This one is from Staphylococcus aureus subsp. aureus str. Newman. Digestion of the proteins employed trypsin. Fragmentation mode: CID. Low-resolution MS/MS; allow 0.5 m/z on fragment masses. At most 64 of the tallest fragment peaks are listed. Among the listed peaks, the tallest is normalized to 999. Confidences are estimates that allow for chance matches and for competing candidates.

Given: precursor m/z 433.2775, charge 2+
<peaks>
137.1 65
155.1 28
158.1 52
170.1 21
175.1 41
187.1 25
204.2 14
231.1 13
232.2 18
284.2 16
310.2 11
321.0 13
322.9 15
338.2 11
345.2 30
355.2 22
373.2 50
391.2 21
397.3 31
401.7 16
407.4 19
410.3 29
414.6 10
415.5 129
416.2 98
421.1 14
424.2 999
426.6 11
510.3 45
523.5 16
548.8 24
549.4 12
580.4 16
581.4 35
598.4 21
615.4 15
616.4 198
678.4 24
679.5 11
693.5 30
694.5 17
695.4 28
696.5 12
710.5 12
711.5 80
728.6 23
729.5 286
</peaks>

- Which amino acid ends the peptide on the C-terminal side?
  Residue: lysine (K).

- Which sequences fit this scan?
  K(+8.01)FLNSLK(+8.01)
Assignment confidence: almost certain

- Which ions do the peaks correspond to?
  424.2 -> precursor-H2O^2, 729.5 -> y6, 137.1 -> y1-H2O, 581.4 -> b5-NH3, 397.3 -> b3, 693.5 -> b6-H2O, 155.1 -> y1, 355.2 -> y3, 598.4 -> b5

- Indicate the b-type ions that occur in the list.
  b3 and b5.

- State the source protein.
  Uncharacterized protein (G0Y35_10345, A0A6G4JJE7), residues 101 to 107 (shared; other genes: 2).

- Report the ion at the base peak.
  Assignment for m/z 424.2: precursor-H2O^2, i.e. the whole peptide after loss of water.